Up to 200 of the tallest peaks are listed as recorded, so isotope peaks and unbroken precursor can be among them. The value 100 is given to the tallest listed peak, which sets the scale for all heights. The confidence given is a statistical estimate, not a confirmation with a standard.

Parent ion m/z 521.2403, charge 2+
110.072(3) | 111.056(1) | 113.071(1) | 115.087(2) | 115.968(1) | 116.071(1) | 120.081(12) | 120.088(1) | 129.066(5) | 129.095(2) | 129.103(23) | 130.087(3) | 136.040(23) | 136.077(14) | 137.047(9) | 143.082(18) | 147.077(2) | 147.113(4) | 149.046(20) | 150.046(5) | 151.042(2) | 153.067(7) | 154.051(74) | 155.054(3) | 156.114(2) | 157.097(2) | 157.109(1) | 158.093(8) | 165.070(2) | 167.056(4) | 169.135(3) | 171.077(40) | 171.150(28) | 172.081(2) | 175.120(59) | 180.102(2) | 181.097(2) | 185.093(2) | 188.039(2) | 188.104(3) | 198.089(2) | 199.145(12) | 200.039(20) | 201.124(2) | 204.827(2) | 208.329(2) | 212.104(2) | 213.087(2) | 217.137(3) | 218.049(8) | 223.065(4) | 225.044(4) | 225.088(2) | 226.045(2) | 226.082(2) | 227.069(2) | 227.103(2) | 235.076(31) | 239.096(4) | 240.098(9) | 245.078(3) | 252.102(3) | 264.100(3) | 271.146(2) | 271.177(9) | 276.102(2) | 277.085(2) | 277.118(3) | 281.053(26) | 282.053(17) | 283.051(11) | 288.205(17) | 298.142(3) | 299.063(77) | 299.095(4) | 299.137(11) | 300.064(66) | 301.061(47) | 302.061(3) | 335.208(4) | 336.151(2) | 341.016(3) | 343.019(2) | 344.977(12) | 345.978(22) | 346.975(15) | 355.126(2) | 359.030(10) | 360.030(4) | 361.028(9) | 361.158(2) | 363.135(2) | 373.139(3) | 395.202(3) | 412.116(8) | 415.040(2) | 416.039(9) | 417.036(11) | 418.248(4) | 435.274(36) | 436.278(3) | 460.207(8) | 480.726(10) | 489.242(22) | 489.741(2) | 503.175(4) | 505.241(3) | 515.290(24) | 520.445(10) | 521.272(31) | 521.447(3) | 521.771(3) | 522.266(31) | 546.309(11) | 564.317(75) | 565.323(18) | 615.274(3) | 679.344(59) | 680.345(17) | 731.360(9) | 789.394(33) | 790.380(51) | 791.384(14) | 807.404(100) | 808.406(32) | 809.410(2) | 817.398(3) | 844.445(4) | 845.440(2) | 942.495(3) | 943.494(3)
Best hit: SM[Oxidation]QDEFIR
Chance of being right: 99%
PTMs: oxidation on M2; Elemental formula: C43H68N12O16S; Calculated monoisotopic mass: 1040.4597 Da; Mass error: +6.1 ppm; Share of listed intensity explained: 43%; From protein: Exocyst complex component 1 (EXOC1, Q9NV70); Location: 849-856; Taxon: Homo sapiens; Stretches of unproven order: S1-M2
Peak identities: 175.120 = y1+; 288.205 = y2+; 435.274 = y3+; 564.317 = y4+; 679.344 = y5+; 807.404 = y6+; 235.076 = b2+; 363.135 = b3+; 157.109 = y1-H2O+; 158.093 = y1-NH3+; 271.177 = y2-NH3+; 418.248 = y3-NH3+; 546.309 = y4-H2O+; 789.394 = y6-H2O+; 790.380 = y6-NH3+; 395.202 = y6-H2O++; 171.077 = b2-CH4SO+; 299.137 = b3-CH4SO+; 489.242 = precursor-CH4SO++; 355.126 = internal QDE-H2O; 373.139 = internal QDE; 120.081 = imm(F); 172.081 = b2-CH4SO+ isotope; 436.278 = y3+ isotope; 489.741 = precursor-CH4SO++ isotope; 565.323 = y4+ isotope; 680.345 = y5+ isotope; 791.384 = y6-NH3+ isotope; 808.406 = y6+ isotope; 809.410 = y6+ 2nd isotope

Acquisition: The analysed material came from Homo sapiens. The peptide ions were fragmented by HCD.